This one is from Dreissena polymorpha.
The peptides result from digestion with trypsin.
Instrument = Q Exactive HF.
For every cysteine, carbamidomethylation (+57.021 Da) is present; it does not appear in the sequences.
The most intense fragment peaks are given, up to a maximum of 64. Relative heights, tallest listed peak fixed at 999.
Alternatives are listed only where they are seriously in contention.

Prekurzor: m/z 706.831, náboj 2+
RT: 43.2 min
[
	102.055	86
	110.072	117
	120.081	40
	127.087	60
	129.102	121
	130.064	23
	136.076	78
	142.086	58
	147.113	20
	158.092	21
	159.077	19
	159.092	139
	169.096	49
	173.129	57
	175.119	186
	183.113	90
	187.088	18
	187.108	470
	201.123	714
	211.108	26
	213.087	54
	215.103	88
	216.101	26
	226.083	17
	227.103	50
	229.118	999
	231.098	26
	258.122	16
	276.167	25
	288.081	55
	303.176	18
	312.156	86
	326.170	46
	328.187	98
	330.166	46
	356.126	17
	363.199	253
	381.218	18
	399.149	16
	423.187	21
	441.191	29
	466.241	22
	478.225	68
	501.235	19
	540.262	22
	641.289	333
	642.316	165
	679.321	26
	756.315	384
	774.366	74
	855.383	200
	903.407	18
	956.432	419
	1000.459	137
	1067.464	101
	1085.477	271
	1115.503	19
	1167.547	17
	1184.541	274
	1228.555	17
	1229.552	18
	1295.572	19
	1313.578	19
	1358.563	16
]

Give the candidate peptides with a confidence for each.
- VEVETVDYDSTR	99%

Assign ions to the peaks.
102.06 is imm. E, 136.08 is imm. Y, 158.09 is y(1)-NH3, 175.12 is y(1), 201.12 is a(2), 211.11 is b(2)-H2O, 213.09 is int. ET-H2O, 229.12 is b(2), 231.10 is int. ET, 276.17 is y(2), 312.16 is int. VET-H2O, 328.19 is b(3), 330.17 is int. VET, 363.20 is y(3), 478.23 is y(4), 540.26 is b(5)-H2O, 641.29 is y(5), 756.32 is y(6), 855.38 is y(7), 956.43 is y(8), 1067.46 is y(9)-H2O, 1085.48 is y(9), 1184.54 is y(10), 1295.57 is y(11)-H2O, 1313.58 is y(11)
Likely also present: DVGDDAWENNPEGNHYQR, charge 3, m/z 705.96; its peaks: 215.10 is b(2), 303.18 is y(2), 466.24 is y(3), 774.37 is y(6), 903.41 is y(7), 1000.46 is y(8)